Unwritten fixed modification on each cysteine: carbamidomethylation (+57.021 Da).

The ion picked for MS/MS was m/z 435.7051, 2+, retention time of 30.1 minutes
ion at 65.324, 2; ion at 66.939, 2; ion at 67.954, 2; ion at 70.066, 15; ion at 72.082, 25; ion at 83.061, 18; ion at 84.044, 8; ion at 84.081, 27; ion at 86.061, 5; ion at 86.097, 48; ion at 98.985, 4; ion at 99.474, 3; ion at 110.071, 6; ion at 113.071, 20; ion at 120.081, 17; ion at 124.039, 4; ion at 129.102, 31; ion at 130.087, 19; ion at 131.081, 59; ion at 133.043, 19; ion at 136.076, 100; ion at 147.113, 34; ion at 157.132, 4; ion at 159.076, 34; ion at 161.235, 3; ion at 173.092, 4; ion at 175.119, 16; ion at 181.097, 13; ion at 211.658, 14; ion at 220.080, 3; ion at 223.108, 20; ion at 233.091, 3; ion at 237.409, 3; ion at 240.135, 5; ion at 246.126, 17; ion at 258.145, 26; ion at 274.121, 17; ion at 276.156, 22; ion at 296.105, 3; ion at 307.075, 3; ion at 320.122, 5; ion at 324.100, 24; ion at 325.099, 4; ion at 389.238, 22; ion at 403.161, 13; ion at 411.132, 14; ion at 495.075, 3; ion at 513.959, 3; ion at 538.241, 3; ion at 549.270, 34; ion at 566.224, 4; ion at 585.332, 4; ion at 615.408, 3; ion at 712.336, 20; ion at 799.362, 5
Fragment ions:
y1 +K: 147.113
y2 +E: 276.156
y3 +L: 389.238
y4 +C: 549.270
y5 +Y: 712.336
b2 +TG: 159.076
y1-18: 129.102
y1-17: 130.087
y2-18: 258.145
a2: 131.081
internal CL-28: 246.126
internal CL: 274.121
internal YC-28: 296.105
internal YC: 324.100
internal YCLE: 566.224
E-18 immonium: 84.044
K-17 immonium: 84.081
L/I immonium: 86.097
C(cam) immonium: 133.043
Y immonium: 136.076
Hits:
#1 TGYCLEK, very strong
Chemical formula: C37H59N9O13S
Monoisotopic mass: 869.3953 Da
Backbone bonds with an ion: 5 of 6
Order not fixed by the main ion series: T1-G2

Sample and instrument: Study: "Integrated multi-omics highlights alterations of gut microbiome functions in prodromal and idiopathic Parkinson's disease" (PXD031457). Protein digestion was performed with trypsin. Mass spectrometer: Q Exactive HF.